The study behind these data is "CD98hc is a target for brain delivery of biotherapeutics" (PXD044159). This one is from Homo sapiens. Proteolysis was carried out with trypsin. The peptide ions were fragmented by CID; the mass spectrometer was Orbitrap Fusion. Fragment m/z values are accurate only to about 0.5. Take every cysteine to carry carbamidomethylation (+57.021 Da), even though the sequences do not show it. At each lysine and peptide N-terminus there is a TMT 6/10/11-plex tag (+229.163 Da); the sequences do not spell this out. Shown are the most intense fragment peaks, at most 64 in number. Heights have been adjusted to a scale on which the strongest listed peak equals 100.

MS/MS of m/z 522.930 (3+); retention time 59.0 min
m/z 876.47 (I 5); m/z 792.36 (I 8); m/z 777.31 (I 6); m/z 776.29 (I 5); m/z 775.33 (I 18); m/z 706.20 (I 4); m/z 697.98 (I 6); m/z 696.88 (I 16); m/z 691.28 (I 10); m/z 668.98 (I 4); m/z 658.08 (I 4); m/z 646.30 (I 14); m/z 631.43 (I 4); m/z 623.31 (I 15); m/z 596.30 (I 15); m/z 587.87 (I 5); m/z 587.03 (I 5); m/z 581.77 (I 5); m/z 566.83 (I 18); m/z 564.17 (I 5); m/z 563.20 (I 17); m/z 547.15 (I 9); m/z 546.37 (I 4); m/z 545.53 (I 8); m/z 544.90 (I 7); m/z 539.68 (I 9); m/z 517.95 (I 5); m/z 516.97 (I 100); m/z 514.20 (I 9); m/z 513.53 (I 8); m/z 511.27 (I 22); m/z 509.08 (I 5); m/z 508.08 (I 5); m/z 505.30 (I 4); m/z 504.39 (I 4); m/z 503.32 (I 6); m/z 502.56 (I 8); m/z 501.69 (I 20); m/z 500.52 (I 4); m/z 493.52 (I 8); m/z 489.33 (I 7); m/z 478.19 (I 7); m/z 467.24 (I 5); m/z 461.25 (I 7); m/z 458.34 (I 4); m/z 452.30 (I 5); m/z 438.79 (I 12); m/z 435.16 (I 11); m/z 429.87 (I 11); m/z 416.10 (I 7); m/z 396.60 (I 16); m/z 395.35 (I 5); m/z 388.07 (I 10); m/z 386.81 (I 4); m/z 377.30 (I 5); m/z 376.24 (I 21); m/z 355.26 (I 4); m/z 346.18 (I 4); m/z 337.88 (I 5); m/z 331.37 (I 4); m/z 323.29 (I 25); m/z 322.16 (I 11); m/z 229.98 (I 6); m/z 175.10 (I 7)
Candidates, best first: {"ADMVETQQLM[+15.9949]R": "near certain"}
Mods: oxidation on M10 | Formula: C61[13C]4H112N17[15N]O22S2 | Monoisotopic mass: 1565.7745 Da | Matched intensity: 54% | Bond coverage: 9 of 10 | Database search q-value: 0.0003 | Species: Homo sapiens | Observed mass: 1565.768 Da | Order not shown by the fragments: A1-D2
Fragment matches: y1 175.10; y2 322.16; y3 435.16; y4 563.20; y5 691.28; y5^2+ 346.18; y6 792.36; y6^2+ 396.60; y7^2+ 461.25; b2 416.10; b3 547.15; b4 646.30; b5 775.33; b6 876.47; b6^2+ 438.79; b8^2+ 566.83; b9^2+ 623.31; b10^2+ 696.88; y8-H2O^2+ 501.69; b6-H2O^2+ 429.87; parent-H2O^3+ 516.97; y4 isotope 564.17; b5 isotope 776.29